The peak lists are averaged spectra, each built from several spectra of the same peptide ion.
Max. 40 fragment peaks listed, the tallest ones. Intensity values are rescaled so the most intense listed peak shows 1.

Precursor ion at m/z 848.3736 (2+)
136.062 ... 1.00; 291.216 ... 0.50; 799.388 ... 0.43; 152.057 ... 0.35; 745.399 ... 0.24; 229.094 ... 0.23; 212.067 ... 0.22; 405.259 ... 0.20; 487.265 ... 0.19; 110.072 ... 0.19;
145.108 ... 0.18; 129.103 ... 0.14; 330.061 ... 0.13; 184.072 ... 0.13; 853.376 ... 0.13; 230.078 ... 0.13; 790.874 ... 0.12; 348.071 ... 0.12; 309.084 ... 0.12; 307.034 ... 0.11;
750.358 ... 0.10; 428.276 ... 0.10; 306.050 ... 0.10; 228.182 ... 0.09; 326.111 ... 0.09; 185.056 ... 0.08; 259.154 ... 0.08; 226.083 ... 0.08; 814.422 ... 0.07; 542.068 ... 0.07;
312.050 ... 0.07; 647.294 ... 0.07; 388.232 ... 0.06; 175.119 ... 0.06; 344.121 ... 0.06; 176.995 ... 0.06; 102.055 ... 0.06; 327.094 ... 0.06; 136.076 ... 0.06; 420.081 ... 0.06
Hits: {"[iTRAQ4plex]-INDC[Carbamidomethyl]HS[Phospho]PNENK[iTRAQ4plex]": 0.99}
Modifications: an iTRAQ 4-plex tag on the N-terminus, carbamidomethylation on C4, phosphorylation on S6 and an iTRAQ 4-plex tag on K11
Theoretical neutral mass: 1694.7327 Da
Bonds covered: 5 of 10
Residues whose order the peaks leave open: I1-D3, H5-S6, P7-E9
Peaks accounted for: 291.22: y1; 405.26: y2; 745.40: y5; 487.27: b3; 647.29: b4; 388.23: y2-NH3; 814.42: y6-H3PO4; 853.38: b6-H3PO4; 799.39: p-H3PO4^2+; 102.06: Imm-E; 110.07: Imm-H; 145.11: tag ion

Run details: Sample from Plasmodium falciparum. Fragmentation technique: HCD.